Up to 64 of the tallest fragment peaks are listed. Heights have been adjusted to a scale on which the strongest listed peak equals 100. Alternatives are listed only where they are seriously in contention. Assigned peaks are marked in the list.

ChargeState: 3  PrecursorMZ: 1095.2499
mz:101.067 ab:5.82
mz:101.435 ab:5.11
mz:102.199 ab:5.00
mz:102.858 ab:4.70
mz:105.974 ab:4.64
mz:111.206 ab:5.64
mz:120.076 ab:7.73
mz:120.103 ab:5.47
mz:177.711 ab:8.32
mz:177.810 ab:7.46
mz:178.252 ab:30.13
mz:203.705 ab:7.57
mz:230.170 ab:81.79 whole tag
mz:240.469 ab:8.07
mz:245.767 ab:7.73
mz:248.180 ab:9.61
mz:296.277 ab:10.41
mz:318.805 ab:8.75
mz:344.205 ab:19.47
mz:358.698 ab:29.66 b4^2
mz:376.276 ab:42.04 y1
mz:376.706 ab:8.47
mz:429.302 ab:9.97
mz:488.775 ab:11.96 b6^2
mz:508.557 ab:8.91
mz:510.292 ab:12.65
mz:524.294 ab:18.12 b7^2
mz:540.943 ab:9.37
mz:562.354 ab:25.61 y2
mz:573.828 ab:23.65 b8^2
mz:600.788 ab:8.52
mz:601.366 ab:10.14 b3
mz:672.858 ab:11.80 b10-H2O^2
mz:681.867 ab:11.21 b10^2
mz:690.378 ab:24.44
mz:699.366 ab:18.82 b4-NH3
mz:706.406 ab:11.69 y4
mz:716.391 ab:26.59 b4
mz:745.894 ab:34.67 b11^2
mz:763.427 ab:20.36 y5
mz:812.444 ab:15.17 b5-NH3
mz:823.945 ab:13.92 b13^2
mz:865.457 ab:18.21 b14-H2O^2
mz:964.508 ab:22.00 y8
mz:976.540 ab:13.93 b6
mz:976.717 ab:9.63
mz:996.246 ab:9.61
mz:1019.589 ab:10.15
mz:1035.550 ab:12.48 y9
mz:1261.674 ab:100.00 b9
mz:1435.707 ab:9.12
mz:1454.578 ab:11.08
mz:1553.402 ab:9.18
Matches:
- [TMT6plex]-SRQDLFAVDTQVGTVTSLTAGGSGGSWK[TMT6plex] - very high, 99%
Mods: a TMT 6/10/11-plex tag on the N-terminus and a TMT 6/10/11-plex tag on K28
Calculated monoisotopic mass: 3282.7250 Da
Precursor error: +0.9 ppm
Backbone bonds with an ion: 15 of 27
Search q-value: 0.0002
Observed mass: 3282.728 Da

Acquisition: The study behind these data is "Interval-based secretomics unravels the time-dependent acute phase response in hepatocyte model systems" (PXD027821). organism=Homo sapiens. enzyme=trypsin. Tandem mass spectra were obtained on Q Exactive.